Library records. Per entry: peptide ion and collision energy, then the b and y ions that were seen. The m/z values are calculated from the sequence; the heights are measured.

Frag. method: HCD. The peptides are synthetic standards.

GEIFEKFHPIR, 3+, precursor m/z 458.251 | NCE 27
175.119 = 0.402 (y1)
187.071 = 0.248 (b2)
193.132 = 0.068 (y3^2+)
288.203 = 0.058 (y2)
300.155 = 0.219 (b3)
385.256 = 0.391 (y3)
399.243 = 0.166 (y6^2+)
463.764 = 0.222 (y7^2+)
494.748 = 0.036 (b8^2+)
522.315 = 0.158 (y4)
537.298 = 1.000 (y8^2+)
593.840 = 0.584 (y9^2+)
669.383 = 0.208 (y5)
704.361 = 0.044 (b6)
797.478 = 0.079 (y6)
926.521 = 0.061 (y7)

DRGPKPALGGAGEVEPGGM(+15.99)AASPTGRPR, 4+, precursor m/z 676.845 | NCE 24
272.135 = 0.080 (b2)
272.172 = 0.028 (y2)
277.656 = 0.020 (b5^2+)
326.182 = 0.062 (b6^2+)
329.157 = 0.017 (b3)
342.201 = 0.030 (y6^2+)
361.701 = 0.222 (b7^2+)
385.717 = 0.022 (y7^2+)
402.879 = 0.013 (b13^3+)
418.243 = 0.948 (b8^2+)
421.236 = 0.014 (y8^2+)
424.216 = 0.231 (y13^3+)
426.210 = 0.018 (b4)
446.754 = 0.372 (b9^2+)
456.754 = 0.033 (y9^2+)
475.264 = 0.220 (b10^2+)
510.783 = 0.795 (b11^2+)
539.294 = 0.168 (b12^2+)
554.305 = 0.230 (b5)
558.783 = 0.013 (y11^2+)
562.274 = 0.014 (y17^3+)
587.293 = 0.034 (y12^2+)
598.293 = 0.038 (b19^3+)
603.815 = 0.621 (b13^2+)
621.972 = 0.016 (b20^3+)
623.967 = 0.022 (y20^3+)
635.820 = 1.000 (y13^2+)
653.349 = 0.339 (b14^2+)
683.395 = 0.028 (y6)
700.341 = 0.461 (y14^2+)
717.692 = 0.176 (y23^3+)
717.870 = 0.555 (b15^2+)
722.394 = 0.060 (b7)
749.875 = 0.360 (y15^2+)
811.736 = 0.034 (b26^3+)
811.748 = 0.034 (y26^3+)
814.396 = 0.120 (y16^2+)
823.418 = 0.021 (b18^2+)
835.478 = 0.033 (b8)
842.907 = 0.555 (y17^2+)
878.426 = 0.116 (y18^2+)
892.500 = 0.015 (b9)
906.937 = 0.187 (y19^2+)
935.447 = 0.496 (y20^2+)
991.989 = 0.109 (y21^2+)
1027.508 = 0.015 (y22^2+)
1206.623 = 0.017 (b13)
1434.734 = 0.016 (b15)

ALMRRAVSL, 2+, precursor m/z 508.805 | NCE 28
132.102 = 0.240 (y1)
185.128 = 0.206 (b2)
219.134 = 0.916 (y2)
314.689 = 0.167 (b5^2+)
350.208 = 0.116 (b6^2+)
351.224 = 0.053 (y6^2+)
399.742 = 0.150 (b7^2+)
416.745 = 0.133 (y7^2+)
443.258 = 1.000 (b8^2+)
472.270 = 0.067 (b4)
545.341 = 0.100 (y5)

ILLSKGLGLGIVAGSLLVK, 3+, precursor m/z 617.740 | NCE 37
147.113 = 0.206 (y1)
227.175 = 0.503 (b2)
246.181 = 0.250 (y2)
340.259 = 0.050 (b3)
359.265 = 0.213 (y3)
427.292 = 0.033 (b4)
472.349 = 0.040 (y4)
559.381 = 0.066 (y5)
612.408 = 0.085 (b6)
616.403 = 0.686 (y6)
687.440 = 1.000 (y7)
712.964 = 0.034 (y15^2+)
725.492 = 0.059 (b7)
756.480 = 0.059 (y16^2+)
782.513 = 0.106 (b8)
786.508 = 0.646 (y8)
813.022 = 0.058 (y17^2+)
869.564 = 0.024 (y18^2+)
895.598 = 0.071 (b9)
899.592 = 0.048 (y9)
952.619 = 0.640 (b10)
956.614 = 0.190 (y10)
1065.703 = 0.198 (b11)
1069.698 = 0.030 (y11)
1126.719 = 0.128 (y12)
1239.803 = 0.037 (y13)
1296.825 = 0.090 (y14)

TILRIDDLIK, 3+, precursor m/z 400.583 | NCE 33
147.113 = 0.384 (y1)
187.144 = 1.000 (y3^2+)
215.139 = 0.053 (b2)
260.197 = 0.109 (y2)
373.281 = 0.057 (y3)
436.764 = 0.023 (y7^2+)
488.308 = 0.025 (y4)
493.306 = 0.315 (y8^2+)
549.848 = 0.107 (y9^2+)
712.435 = 0.013 (b6)
716.419 = 0.023 (y6)
827.462 = 0.078 (b7)